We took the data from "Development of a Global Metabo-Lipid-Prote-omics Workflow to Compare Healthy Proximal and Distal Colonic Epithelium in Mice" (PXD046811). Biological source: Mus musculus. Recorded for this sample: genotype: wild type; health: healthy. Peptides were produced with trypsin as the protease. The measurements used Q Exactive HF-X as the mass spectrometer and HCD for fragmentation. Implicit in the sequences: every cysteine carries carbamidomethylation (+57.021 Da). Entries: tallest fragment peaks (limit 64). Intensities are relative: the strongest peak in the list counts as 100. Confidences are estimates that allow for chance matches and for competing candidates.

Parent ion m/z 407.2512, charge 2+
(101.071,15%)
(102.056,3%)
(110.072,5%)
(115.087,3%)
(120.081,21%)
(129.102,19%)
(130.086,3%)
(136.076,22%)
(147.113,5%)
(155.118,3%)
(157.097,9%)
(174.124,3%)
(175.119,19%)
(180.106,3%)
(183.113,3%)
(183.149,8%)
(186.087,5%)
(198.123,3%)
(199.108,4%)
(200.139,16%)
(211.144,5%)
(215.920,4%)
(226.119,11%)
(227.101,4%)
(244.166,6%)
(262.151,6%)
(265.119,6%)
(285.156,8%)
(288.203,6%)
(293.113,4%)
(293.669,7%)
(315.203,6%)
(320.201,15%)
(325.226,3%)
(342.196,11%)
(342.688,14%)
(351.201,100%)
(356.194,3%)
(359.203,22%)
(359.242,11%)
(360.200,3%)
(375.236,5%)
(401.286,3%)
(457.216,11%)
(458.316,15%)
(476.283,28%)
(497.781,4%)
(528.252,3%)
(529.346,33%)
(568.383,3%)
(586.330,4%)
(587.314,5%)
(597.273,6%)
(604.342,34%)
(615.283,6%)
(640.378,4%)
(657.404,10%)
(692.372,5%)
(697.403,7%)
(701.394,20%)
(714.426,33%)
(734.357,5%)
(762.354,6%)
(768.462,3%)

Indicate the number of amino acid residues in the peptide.
8 residues long.

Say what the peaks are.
[(175.119, "y1+ +R"), (288.203, "y2+ +L"), (359.242, "y3+ +A"), (529.346, "y5+ +AV"), (657.404, "y6+ +Q"), (714.426, "y7+ +G"), (157.097, "b2+ +VG"), (285.156, "b3+ +Q"), (356.194, "b4+ +A"), (640.378, "y6-NH3+"), (697.403, "y7-NH3+"), (129.102, "a2+"), (101.071, "immonium Q")]

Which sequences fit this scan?
VGQAVALR, 99%
Apparently also in the isolation window: RGNEASFVPSR, charge 3, m/z 407.21; its peaks: y2+ 262.151, y3+ 359.203, b4+ 457.216, b5+ 528.252, b6+ 615.283, y6+ 692.372, b7+ 762.354